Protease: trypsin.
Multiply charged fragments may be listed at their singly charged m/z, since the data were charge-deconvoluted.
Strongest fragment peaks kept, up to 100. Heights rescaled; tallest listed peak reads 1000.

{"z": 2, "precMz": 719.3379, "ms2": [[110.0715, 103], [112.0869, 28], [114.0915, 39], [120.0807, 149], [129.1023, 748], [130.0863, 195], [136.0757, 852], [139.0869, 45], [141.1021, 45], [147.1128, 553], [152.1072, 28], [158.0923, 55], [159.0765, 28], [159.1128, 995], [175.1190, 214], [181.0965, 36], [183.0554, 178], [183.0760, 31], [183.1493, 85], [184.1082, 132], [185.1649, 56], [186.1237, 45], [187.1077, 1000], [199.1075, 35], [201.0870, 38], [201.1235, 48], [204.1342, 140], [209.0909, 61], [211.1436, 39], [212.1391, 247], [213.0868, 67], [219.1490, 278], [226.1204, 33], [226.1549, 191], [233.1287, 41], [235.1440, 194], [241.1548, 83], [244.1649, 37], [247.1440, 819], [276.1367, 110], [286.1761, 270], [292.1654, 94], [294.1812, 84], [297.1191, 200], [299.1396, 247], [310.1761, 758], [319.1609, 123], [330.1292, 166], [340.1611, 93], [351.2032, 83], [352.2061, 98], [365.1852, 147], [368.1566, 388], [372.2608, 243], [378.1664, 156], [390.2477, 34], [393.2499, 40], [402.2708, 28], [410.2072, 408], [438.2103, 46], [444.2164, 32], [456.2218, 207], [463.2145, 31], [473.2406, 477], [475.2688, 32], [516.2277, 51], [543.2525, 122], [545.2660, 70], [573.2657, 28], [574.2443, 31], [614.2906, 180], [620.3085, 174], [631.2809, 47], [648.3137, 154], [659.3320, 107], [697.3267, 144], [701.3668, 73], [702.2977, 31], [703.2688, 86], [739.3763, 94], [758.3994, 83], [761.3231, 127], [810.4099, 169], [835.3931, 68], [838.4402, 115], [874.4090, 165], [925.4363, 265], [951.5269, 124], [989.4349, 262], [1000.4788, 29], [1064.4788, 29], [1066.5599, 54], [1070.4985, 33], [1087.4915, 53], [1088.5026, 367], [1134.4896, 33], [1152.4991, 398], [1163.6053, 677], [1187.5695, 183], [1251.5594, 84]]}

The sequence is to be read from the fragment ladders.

Since the precursor at m/z 719.3379 has charge 2+, its neutral mass is 1436.661 Da.

y ladder, read from the C-terminal end, beginning with water plus a proton (19.018):
y1 147.1128: +128.0950 = K
y3 319.1609: +172.0481 = maybe D + G; order not shown
y4 456.2218: +137.0609 = H
y5 543.2525: +87.0307 = S
y6 614.2906: +71.0381 = A
y7 761.3231: +147.0325 = M(+15.99)
y8 874.4090: +113.0859 = L/I
y9 989.4349: +115.0259 = D
y10 1152.4991: +163.0642 = Y
y11 1251.5594: +99.0603 = V
From the last y ion to the intact peptide (MH+): 186.11 = maybe S + V; order not shown

From the N-terminus, the b series, with one proton (1.007) as its origin:
b2 187.1077: +186.1004 = maybe S + V; order not shown
b3 286.1761: +99.0684 = V

So far the sequence reads <gap 186.1004>VYDLM(ox)ASH<gap 172.0481>K, with masses in place of the unread parts. Mass does not tell L from I, so L stands for either.

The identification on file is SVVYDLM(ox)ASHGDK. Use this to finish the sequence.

Gap 186.1004 -> SV (186.100)
Gap 172.0481 -> GD (172.048)
Total: 1436.661 Da calculated, 1436.661 Da from the precursor.

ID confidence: 0.98
Interpreted peaks:
110.0715: imm(H)
129.1023: y(1)-H2O
130.0863: y(1)-NH3
136.0757: imm(Y)
147.1128: y(1)
159.1128: a(2)
187.1077: b(2)
286.1761: b(3)
319.1609: y(3)
378.1664: internal VYD
438.2103: y(4)-H2O
456.2218: y(4)
543.2525: y(5)
614.2906: y(6)
697.3267: y(7)-CH4SO
761.3231: y(7)
810.4099: y(8)-CH4SO
874.4090: y(8)
925.4363: y(9)-CH4SO
989.4349: y(9)
1088.5026: y(10)-CH4SO
1134.4896: y(10)-H2O
1152.4991: y(10)
1187.5695: y(11)-CH4SO
1251.5594: y(11)